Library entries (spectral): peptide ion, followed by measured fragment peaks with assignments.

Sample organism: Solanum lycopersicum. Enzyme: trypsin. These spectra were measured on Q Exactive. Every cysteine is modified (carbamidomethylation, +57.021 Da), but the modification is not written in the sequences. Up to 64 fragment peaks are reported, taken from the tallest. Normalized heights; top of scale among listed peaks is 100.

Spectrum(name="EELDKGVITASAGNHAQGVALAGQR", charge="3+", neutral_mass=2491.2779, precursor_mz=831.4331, ions={970.543: (100, "y10+"), 899.505: (98, "y9+"), 939.499: (93, "y20++"), 129.102: 84, 804.913: (74, "y17++"), 771.454: (73, "y8+"), 861.452: (71, "y18++"), 259.092: (63, "b2+"), 110.072: (56, "immonium H"), 693.337: 55, 825.430: (54, "p-H2O+++"), 1385.673: (47, "b14+"), 615.362: (45, "y6+"), 1003.548: (35, "y21++"), 244.129: (34, "DK internal"), 785.399: 33, 1097.548: 33, 834.929: 33, 554.304: (31, "y11++"), 820.090: 31, 911.490: (30, "y19++ iso1"), 1107.593: (30, "y11+"), 1278.666: (29, "y13+"), 985.491: 29, 754.389: (28, "y16++"), 226.118: 26, 431.234: (25, "y4+"), 930.994: (25, "y20-NH3++"), 1061.067: (24, "y22++"), 852.939: (22, "y18-NH3++"), 231.097: (21, "a2+"), 796.411: (20, "y17-NH3++"), 753.374: (20, "b7-H2O+"), 544.320: (20, "y5+"), 354.167: (20, "b3-H2O+"), 718.873: (19, "y15++"), 672.323: (19, "b6+"), 147.113: 18, 910.984: (18, "y19++"), 819.750: 18, 1095.532: 17, 360.199: (17, "y3+"), 675.356: (17, "y14++"), 513.306: 17, 241.082: (17, "b2-H2O+"), 1436.731: (16, "y15+"), 175.119: (16, "y1+"), 984.988: 15, 870.954: 15, 761.877: (15, "b15++"), 136.076: 15, 669.369: 14, 487.203: (14, "b4+"), 750.379: 14, 654.308: (14, "b6-H2O+"), 1368.658: (13, "b14-NH3+"), 797.401: (13, "b16++"), 565.272: 13, 749.880: 13, 1402.635: 13, 329.146: 13, 1569.806: 12, 1608.803: (12, "y17+"), 927.467: 12})
Est. probability: 99%

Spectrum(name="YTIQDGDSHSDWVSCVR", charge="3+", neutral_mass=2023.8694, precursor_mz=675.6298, ions={136.076: (100, "immonium Y"), 1008.457: (60, "y8+"), 237.123: (54, "a2+"), 192.102: 54, 815.832: (53, "y14-NH3++"), 806.400: (42, "y6+"), 521.250: (42, "y4+"), 265.118: (34, "b2+"), 247.108: (32, "b2-H2O+"), 921.427: (27, "y7+"), 620.317: (25, "y5+"), 760.815: (24, "y13++ iso1"), 760.314: (22, "y13++"), 187.144: (22, "TI-CO internal"), 702.800: (19, "y12++"), 881.389: (19, "y15++ iso1"), 815.338: (19, "y14-H2O++"), 175.119: (18, "y1+"), 110.072: (15, "immonium H"), 1145.516: (15, "y9+"), 880.884: (15, "y15++"), 573.263: (15, "y9++"), 806.830: 13, 1232.546: (13, "y10+"), 616.777: (12, "y10++"), 360.193: (11, "b3-H2O+"), 131.118: 11, 1519.617: (10, "y13+"), 824.351: (10, "y14++"), 225.098: (10, "SH internal"), 242.151: (9, "IQ internal"), 751.808: (8, "y13-NH3++"), 931.412: (8, "y16++"), 1405.609: (8, "y12+ iso1"), 595.212: 7, 215.140: (7, "TI internal"), 751.308: (7, "y13-H2O++"), 607.775: (6, "y10-H2O++"), 244.093: (6, "QD internal"), 434.219: (6, "y3+"), 564.259: (6, "y9-H2O++"), 1404.597: (6, "y12+"), 202.087: 6, 990.442: (6, "y8-H2O+"), 120.081: 6, 484.179: 6, 623.209: 5, 693.799: (5, "y12-H2O++"), 504.219: (3, "y4-NH3+"), 159.092: (3, "immonium W"), 274.188: (3, "y2+"), 197.103: (3, "SH-CO internal"), 119.049: 3, 863.372: 3, 512.175: 3, 225.121: 3, 714.229: 3, 922.912: 3, 197.128: (3, "TI-H2O internal"), 158.092: (3, "y1-NH3+"), 427.159: (3, "DSHS internal"), 227.104: 3, 416.142: (3, "QDGD internal"), 797.823: 2})
Est. probability: 99%

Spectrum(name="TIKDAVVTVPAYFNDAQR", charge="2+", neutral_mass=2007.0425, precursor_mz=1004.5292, ions={1081.506: (100, "y9+"), 1380.695: (52, "y12+"), 1281.628: (49, "y11+"), 1231.556: 36, 1509.651: 35, 388.147: 31, 129.102: 24, 1180.558: (20, "y10+"), 1394.629: 19, 1479.758: (18, "y13+"), 414.236: (17, "KDAV internal"), 513.304: 16, 1174.543: 16, 458.262: (14, "b4+"), 628.368: (14, "b6+"), 374.215: (12, "y3+"), 175.119: (12, "y1+"), 1375.687: 12, 1476.717: 12, 1146.578: 11, 529.302: (11, "b5+"), 924.439: 11, 727.443: (10, "b7+"), 1181.578: 7, 1087.504: 7, 1665.827: (6, "y15+"), 1031.547: 6, 187.145: (6, "a2+"), 331.124: 6, 1274.631: 6, 1550.809: (5, "y14+"), 823.396: 5, 660.329: 5, 927.554: (5, "b9+"), 204.087: 5, 385.208: (5, "DAVV internal"), 313.115: 4, 1842.230: 4, 1666.857: 4, 138.055: 4, 531.290: 4, 244.131: (4, "KD internal"), 1395.580: 4, 980.412: 4, 713.416: 4, 600.375: (4, "a6+"), 810.474: (4, "b8-H2O+"), 256.093: 4, 501.230: 4, 828.493: (4, "b8+"), 614.357: 4, 235.145: 4, 370.137: 3, 186.077: 3, 238.085: 3, 170.068: 3})
Est. probability: 99%